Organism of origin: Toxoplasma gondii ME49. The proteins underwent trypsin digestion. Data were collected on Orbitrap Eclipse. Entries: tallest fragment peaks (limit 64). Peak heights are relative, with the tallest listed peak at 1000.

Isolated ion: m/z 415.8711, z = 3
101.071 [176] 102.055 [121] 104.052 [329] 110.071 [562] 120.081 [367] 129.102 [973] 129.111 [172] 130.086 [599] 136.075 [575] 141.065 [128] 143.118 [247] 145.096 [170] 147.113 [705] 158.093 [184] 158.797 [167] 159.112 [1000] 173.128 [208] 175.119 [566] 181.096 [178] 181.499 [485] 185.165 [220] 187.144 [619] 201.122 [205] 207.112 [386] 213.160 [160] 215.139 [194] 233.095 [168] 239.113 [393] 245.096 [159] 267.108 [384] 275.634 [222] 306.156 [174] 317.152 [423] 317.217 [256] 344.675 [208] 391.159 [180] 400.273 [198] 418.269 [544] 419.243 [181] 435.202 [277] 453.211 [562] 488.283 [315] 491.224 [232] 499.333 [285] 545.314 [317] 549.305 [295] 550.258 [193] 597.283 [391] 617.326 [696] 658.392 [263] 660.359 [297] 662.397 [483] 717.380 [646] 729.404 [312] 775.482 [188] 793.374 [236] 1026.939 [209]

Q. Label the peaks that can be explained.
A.
147.113,y1 +K
317.217,y3 +GL
159.112,y3²⁺
418.269,y4 +T
549.305,y5 +M
453.211,b4
550.258,b5 +P
275.634,b5²⁺
129.102,y1-H2O
130.086,y1-NH3
201.122,y4-NH3²⁺
306.156,b3-H2O
435.202,b4-H2O
102.055,imm(E)
104.052,imm(M)
110.071,imm(H)

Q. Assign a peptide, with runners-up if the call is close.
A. SVHEPM(ox)MTGLK
Confidence: 0.90
Other possibilities: SVHEPMM(ox)TGLK (confidence 0.05)
Same sequence; the site is what is uncertain.